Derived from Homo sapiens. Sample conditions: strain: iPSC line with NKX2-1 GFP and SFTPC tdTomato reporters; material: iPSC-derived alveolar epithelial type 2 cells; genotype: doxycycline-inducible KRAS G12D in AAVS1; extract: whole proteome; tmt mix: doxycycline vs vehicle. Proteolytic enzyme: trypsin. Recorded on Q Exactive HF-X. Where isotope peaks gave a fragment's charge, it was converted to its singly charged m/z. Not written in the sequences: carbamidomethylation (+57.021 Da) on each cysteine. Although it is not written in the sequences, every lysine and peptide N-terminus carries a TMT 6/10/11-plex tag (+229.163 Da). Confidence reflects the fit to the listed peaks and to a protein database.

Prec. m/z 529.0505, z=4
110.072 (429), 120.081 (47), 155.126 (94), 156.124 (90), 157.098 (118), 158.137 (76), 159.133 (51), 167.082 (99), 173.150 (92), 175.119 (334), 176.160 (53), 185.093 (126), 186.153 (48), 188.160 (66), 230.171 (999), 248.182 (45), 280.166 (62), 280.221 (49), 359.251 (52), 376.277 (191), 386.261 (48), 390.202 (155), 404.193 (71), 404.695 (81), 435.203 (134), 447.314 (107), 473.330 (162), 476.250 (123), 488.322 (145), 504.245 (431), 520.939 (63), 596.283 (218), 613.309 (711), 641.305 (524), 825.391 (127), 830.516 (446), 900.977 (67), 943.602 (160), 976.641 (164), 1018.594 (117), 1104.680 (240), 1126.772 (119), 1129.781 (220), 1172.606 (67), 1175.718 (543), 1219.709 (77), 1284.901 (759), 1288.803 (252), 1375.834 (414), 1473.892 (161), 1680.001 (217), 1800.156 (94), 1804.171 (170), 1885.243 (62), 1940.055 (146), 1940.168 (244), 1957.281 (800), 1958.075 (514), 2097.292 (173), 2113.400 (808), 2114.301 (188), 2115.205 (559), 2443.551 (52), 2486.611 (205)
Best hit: CNHPSLAEGNKAK, 99%
Molecular formula: C82[13C]12H156N23[15N]3O26S | Theoretical neutral mass: 2112.1718 Da | Matched intensity: 39% | Source protein: Nucleolar protein 14 (NOP14, P78316) | Protein positions: 457-469 | Species: Homo sapiens | Measured neutral mass: 2112.173 Da | Order taken from the database: G9-K11
Assignments: 110.072 (Imm-H), 230.171 (cleaved tag), 359.251 (y1-17), 376.277 (y1), 390.202 (b1), 404.193 (b5-18^2), 447.314 (y2), 476.250 (a2), 488.322 (y5^2), 504.245 (b2), 613.309 (a3), 641.305 (b3), 825.391 (b5), 1104.680 (y6), 1175.718 (y7), 1288.803 (y8), 1375.834 (y9)